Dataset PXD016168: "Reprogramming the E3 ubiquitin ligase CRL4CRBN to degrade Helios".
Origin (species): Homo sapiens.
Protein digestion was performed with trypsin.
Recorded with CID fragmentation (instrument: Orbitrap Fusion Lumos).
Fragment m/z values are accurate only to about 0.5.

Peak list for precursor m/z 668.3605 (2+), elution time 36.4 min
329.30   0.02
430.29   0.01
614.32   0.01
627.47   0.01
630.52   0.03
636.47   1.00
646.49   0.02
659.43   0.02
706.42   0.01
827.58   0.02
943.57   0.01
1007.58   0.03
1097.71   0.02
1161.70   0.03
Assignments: 706.42 -> y6, 1007.58 -> y9, 329.30 -> b1, 430.29 -> b2, 630.52 -> b4, 1161.70 -> b9, 659.43 -> precursor-H2O²⁺
Possible sequences:
1. (+229.16)-VTSLPAM(+15.99)TDR	highly likely, 90%
Elemental formula: C53[13C]4H99N14[15N]O19S; Monoisotopic mass: 1334.7067 Da; Intensity explained: 12%; Cleavages seen: 4 of 9; Order taken from the database: S3-L4, P5-D9